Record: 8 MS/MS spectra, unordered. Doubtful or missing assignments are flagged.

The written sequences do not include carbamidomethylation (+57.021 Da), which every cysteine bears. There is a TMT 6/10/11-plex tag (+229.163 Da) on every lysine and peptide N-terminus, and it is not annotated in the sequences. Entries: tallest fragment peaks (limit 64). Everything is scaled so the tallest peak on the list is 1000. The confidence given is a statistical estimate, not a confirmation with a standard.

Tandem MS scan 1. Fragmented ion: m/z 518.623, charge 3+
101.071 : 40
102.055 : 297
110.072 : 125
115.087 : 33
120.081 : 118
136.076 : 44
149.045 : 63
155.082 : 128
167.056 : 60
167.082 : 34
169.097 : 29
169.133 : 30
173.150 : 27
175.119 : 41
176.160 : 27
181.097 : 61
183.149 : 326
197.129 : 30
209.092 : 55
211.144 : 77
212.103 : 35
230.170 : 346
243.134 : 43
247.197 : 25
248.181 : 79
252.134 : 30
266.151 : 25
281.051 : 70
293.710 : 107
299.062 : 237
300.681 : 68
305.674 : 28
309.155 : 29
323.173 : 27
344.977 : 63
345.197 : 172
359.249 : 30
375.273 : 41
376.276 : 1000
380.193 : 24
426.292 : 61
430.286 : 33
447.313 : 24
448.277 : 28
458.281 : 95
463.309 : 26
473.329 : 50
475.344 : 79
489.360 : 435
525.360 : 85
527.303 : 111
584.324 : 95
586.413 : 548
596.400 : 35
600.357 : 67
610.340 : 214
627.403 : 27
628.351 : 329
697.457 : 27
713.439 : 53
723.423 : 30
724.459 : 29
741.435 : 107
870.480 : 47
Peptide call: DLS[Phospho]TIEPLK (0.50); alternatively DIS[Phospho]TLEPLK (0.30); alternatively DLST[Phospho]IEPLK (0.15)
Labelled peaks for the leading candidate:
ion	m/z
y1	376.276
y2	489.360
y3	586.413
y3++	293.710
b1	345.197
b2	458.281
y1-NH3	359.249
b3-H3PO4	527.303
b4-H3PO4	628.351
b5-H3PO4	741.435
b6-H3PO4	870.480
a2	430.286
int. PL-CO	183.149
int. PL	211.144
int. IE	243.134
E immonium	102.055
cleaved tag	230.170

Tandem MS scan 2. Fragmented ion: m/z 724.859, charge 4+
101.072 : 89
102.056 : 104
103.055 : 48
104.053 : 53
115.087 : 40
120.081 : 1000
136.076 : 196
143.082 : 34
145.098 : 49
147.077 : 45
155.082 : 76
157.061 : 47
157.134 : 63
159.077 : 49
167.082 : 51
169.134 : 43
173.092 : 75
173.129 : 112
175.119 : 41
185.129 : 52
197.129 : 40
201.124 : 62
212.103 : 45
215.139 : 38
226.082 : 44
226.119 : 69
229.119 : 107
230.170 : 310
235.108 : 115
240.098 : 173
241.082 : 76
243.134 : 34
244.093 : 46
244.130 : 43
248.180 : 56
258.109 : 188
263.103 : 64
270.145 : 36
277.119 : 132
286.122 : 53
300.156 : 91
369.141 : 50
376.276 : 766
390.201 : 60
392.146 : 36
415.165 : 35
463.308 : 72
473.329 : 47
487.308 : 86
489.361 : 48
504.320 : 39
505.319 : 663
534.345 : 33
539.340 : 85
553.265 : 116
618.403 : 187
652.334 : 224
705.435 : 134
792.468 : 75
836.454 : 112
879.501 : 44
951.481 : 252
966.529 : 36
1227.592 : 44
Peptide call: CYVALDFEQEMATAASSSSLEK via the M+1 peak (0.99)
Formula: C119[13C]8H201N27[15N]2O43S2; Bonds covered: 13 of 21
Labelled peaks:
ion	m/z
y1	376.276
y2	505.319
y3	618.403
y4	705.435
y5	792.468
y6	879.501
y7	966.529
b1	390.201
b2	553.265
b3	652.334
b5	836.454
b6	951.481
b8	1227.592
y2-H2O	487.308
int. AA-CO	115.087
int. AA	143.082
int. AT-CO	145.098
int. AT-H2O	155.082
int. AL-CO	157.134
int. AS	159.077
int. AT	173.092
int. SL-CO	173.129
int. AL	185.129
int. SL	201.124
int. LE-CO	215.139
int. ATA-H2O	226.119
int. LD	229.119
int. DF-CO	235.108
int. EQ-H2O	240.098
int. LE	243.134
int. ATA	244.130
int. EQ	258.109
int. DF	263.103
int. FE	277.119
int. ALD	300.156
int. DFE	392.146
Q immonium	101.072
E immonium	102.056
M immonium	104.053
F immonium	120.081
Y immonium	136.076
cleaved tag	230.170

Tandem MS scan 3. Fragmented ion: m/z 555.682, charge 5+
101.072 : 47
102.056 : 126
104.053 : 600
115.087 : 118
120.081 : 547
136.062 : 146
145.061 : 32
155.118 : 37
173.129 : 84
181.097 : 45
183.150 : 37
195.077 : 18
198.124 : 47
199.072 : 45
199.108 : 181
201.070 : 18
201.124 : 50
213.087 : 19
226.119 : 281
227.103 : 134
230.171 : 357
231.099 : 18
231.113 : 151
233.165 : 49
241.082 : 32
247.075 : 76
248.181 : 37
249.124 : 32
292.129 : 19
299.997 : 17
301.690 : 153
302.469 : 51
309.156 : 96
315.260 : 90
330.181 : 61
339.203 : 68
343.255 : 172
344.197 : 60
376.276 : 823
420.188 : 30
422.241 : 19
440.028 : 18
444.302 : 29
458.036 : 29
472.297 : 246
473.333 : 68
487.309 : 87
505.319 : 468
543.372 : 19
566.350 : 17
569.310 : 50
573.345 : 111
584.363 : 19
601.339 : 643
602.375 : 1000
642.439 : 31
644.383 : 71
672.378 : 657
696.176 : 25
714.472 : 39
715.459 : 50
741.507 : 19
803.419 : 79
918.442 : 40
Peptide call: not identified

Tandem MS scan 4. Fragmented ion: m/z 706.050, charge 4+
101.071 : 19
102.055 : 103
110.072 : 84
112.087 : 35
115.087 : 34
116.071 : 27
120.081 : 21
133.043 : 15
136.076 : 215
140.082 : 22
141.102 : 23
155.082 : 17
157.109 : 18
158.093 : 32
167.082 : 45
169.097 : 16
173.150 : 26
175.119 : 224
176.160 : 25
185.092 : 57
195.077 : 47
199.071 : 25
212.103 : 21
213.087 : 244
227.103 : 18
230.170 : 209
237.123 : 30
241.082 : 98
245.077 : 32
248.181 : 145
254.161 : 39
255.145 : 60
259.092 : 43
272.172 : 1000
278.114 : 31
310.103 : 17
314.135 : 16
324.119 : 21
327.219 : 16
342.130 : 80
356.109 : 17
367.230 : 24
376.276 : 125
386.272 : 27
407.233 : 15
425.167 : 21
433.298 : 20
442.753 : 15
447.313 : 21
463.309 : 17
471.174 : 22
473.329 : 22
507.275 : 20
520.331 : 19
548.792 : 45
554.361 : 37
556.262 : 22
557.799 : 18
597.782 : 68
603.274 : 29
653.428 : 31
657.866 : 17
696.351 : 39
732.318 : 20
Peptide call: RVS[Phospho]VCAETYNPDEEEEDTDPR via the M+1 peak (0.95)
Formula: C109[13C]4H176N30[15N]O49PS; Bonds covered: 6 of 20; Protein's organism: Homo sapiens
Labelled peaks:
ion	m/z
y1	175.119
y2	272.172
y5	603.274
y6	732.318
b1	386.272
b7++	556.262
y1-H2O	157.109
y1-NH3	158.093
y2-H2O	254.161
y2-NH3	255.145
b3-H3PO4	554.361
b4-H3PO4	653.428
b4-H3PO4++	327.219
b5-H3PO4++	407.233
b6-H3PO4++	442.753
b7-H3PO4++	507.275
b8-H3PO4++	557.799
b8-H2O++	597.782
b10-H3PO4++	696.351
int. PD-CO	185.092
int. NP	212.103
int. PD	213.087
int. EE-H2O	241.082
int. DE	245.077
int. EE	259.092
int. YN	278.114
int. TDP	314.135
int. PDE-H2O	324.119
int. PDE	342.130
int. PDEE	471.174
E immonium	102.055
R-NH3 immonium	112.087
C(cam) immonium	133.043
Y immonium	136.076
cleaved tag	230.170

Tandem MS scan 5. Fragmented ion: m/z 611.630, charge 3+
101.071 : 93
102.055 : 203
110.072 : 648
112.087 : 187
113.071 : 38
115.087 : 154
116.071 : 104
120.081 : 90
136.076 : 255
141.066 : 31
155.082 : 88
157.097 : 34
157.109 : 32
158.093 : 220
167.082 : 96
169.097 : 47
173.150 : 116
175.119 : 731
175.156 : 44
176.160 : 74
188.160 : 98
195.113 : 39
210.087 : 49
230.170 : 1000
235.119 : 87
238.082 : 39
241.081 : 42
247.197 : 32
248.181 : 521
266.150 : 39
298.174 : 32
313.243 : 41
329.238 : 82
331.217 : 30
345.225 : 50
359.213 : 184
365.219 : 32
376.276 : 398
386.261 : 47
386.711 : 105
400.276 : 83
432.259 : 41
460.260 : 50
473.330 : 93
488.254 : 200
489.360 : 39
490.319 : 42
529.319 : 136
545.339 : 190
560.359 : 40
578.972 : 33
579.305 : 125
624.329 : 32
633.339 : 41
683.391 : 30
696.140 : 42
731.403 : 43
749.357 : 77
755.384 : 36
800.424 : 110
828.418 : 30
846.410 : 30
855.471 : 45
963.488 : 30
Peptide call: EEQRYS[Phospho]GELSGIR (0.98)
Formula: C71[13C]4H123N21[15N]O29P; Bonds covered: 8 of 12; Protein's organism: Homo sapiens
Labelled peaks:
ion	m/z
y1	175.119
y3	345.225
y4	432.259
y5	545.339
y7	731.403
b1	359.213
b2	488.254
b4++	386.711
y1-H2O	157.109
y1-NH3	158.093
y8-H3PO4	800.424
y9-H3PO4	963.488
y11-H3PO4++	624.329
b4-NH3	755.384
a1	331.217
a2	460.260
precursor-H3PO4+++	578.972
Q immonium	101.071
E immonium	102.055
R-NH3 immonium	112.087
Y immonium	136.076
cleaved tag	230.170

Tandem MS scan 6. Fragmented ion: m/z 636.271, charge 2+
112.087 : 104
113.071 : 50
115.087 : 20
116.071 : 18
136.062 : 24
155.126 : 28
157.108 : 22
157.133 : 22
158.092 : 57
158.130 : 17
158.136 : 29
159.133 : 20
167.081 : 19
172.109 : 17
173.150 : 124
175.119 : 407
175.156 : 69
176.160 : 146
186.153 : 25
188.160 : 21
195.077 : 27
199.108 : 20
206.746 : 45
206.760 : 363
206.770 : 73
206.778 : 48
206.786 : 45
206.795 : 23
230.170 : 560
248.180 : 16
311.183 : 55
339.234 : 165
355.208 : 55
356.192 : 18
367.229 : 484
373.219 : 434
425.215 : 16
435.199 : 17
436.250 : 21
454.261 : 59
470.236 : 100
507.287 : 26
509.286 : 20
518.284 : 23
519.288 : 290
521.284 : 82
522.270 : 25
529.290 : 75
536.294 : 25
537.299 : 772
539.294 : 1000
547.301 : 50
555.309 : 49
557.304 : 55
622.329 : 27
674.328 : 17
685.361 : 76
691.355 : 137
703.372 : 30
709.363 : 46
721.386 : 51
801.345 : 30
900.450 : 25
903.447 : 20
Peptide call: HST[Phospho]PS[Phospho]PTR (0.98)
Formula: C44[13C]4H81N14[15N]O21P2; Bonds covered: 4 of 7; Protein's organism: Homo sapiens
Labelled peaks:
ion	m/z
y1	175.119
y3	373.219
b1	367.229
b2	454.261
y1-H2O	157.108
y1-NH3	158.092
y3-H2O	355.208
y3-NH3	356.192
y5-H3PO4	539.294
b2-H2O	436.250
b3-H3PO4	537.299
b5-H3PO4	801.345
a1	339.234
int. PT	199.108
R-NH3 immonium	112.087
cleaved tag	230.170

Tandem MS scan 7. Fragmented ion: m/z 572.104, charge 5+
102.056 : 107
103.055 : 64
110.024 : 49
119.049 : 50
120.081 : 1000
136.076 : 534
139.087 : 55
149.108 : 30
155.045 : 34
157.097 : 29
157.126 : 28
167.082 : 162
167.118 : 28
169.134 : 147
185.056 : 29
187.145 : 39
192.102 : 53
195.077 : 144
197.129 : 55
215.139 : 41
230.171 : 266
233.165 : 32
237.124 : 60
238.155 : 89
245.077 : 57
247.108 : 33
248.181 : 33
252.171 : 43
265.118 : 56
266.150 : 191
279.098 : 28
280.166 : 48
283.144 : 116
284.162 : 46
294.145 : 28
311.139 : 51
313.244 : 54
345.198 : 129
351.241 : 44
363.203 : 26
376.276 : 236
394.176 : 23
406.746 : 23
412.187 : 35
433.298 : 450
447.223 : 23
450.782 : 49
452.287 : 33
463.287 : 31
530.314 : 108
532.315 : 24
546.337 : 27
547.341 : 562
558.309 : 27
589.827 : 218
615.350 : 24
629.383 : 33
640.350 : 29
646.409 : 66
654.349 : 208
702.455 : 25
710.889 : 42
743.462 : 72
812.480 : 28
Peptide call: no reliable match

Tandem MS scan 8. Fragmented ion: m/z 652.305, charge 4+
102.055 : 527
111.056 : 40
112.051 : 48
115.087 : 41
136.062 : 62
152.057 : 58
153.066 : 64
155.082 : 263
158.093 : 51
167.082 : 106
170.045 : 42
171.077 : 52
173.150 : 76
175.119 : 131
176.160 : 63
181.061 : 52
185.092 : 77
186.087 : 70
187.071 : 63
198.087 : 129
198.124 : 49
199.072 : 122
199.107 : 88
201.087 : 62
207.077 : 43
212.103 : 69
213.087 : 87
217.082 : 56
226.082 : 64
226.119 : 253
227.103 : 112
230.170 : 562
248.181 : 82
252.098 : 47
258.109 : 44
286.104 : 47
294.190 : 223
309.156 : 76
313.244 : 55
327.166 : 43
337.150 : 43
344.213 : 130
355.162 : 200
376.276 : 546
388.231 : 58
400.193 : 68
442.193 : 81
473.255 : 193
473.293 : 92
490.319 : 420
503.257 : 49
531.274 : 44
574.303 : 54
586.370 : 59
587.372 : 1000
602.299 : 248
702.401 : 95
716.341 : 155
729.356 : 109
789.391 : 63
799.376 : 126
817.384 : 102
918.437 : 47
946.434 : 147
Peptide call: NEENTEPGAESSENADDPNK via the M+1 peak (0.98)
Formula: C99[13C]8H167N27[15N]2O46; Bonds covered: 10 of 19; Protein's organism: Homo sapiens
Labelled peaks:
ion	m/z
y1	376.276
y2	490.319
y3	587.372
y3++	294.190
y4	702.401
b1	344.213
b2	473.255
b3	602.299
b4	716.341
b5	817.384
b6	946.434
y2-NH3	473.293
b5-H2O	799.376
a3	574.303
a5	789.391
a6	918.437
int. PG	155.082
int. NA-CO	158.093
int. DP-CO	185.092
int. NA	186.087
int. AD	187.071
int. ES-H2O	199.072
int. EP-CO	199.107
int. AE	201.087
int. PN	212.103
int. DP	213.087
int. ES	217.082
int. PGA	226.119
int. EP	227.103
int. GAE	258.109
int. EPGA	355.162
int. NTEP	442.193
E immonium	102.055
cleaved tag	230.170

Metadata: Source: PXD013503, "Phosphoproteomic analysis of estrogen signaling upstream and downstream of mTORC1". The sample was sourced from Homo sapiens. Recorded on Q Exactive.